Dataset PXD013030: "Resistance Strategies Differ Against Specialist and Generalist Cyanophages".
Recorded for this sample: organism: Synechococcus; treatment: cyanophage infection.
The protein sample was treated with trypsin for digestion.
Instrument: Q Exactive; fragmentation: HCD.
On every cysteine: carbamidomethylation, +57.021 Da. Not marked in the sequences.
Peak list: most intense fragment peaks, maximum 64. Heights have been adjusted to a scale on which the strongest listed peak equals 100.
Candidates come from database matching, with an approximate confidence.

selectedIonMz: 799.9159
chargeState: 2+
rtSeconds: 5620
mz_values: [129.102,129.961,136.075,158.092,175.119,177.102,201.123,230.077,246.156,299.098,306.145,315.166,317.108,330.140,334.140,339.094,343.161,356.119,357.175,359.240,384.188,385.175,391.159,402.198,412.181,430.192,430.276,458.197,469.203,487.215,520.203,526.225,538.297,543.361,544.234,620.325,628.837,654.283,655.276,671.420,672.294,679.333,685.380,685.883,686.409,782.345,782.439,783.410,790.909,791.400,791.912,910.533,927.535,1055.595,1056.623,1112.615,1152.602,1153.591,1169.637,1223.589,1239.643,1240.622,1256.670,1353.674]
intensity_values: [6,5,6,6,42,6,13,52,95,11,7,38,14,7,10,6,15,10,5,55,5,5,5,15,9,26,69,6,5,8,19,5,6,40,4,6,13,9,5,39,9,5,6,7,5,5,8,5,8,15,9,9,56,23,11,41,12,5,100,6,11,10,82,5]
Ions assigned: y1 = 175.119; y2 = 246.156; y3 = 359.240; y4 = 430.276; y5 = 543.361; y6 = 671.420; y8 = 927.535; y9 = 1055.595; y10 = 1112.615; y11 = 1169.637; y12 = 1256.670; y12^2 = 628.837; y13^2 = 685.380; b3 = 230.077; b4 = 343.161; b5 = 430.192; b6 = 487.215; b7 = 544.234; b8 = 672.294; b14 = 1353.674; y1-NH3 = 158.092; y11-NH3 = 1152.602; y12-NH3 = 1239.643; y12-NH3^2 = 620.325; b5-H2O = 412.181; b6-H2O = 469.203; b7-H2O = 526.225; b8-H2O = 654.283; b9-H2O = 782.345; a4 = 315.166; a5 = 402.198; p-H2O^2 = 790.909; p-NH3^2 = 791.400; LS internal = 201.123; SGGQ internal = 330.140; y13^2 isotope = 685.883
Match: GGDLSGGQQQQLAIAR
Confidence: 99%
Close rivals: none in contention
Modifications: none; Monoisotopic mass: 1597.8172 Da; Error: +0.0 ppm; Explained intensity: 82%; Bond coverage: 12 of 15; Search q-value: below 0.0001; Measured neutral mass: 1597.817 Da; Residues whose order the peaks leave open: G1-D3